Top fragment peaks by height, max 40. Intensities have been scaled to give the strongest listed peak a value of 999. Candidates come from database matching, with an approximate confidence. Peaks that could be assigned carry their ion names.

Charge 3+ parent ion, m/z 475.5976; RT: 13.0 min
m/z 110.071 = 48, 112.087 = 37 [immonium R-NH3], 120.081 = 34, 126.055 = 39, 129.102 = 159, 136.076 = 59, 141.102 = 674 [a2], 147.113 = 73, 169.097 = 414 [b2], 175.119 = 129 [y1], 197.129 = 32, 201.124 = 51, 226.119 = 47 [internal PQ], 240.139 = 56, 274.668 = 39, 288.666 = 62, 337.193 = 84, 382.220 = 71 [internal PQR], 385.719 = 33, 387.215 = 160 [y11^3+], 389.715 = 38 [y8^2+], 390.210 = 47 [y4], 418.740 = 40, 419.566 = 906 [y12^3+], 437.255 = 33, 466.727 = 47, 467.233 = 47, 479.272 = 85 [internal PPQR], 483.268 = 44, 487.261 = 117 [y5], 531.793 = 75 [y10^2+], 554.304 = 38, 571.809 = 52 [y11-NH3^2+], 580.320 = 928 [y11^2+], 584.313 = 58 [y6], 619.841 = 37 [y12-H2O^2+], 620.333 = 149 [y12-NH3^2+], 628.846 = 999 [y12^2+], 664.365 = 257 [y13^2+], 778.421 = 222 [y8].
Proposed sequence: PAPPQRPPPPSGAR
Est. probability: 0.99
Modified residues: none | Formula: C63H101N21O17 | Mass error: +1.8 ppm | Bonds covered: 9 of 13 | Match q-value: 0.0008 | From protein: Synaptojanin-1 (Synj1, Q8CHC4) | Position in protein: 1117-1130 | Precursor neutral mass: 1423.771 Da | Order taken from the database: Q5-R6, S11-A13

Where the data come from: Sample organism: Mus musculus. Sample details: material: brain tryptic digest; dose: 500 ng peptide injected. Peptides were produced with trypsin as the protease. Instrument: Q Exactive, HCD.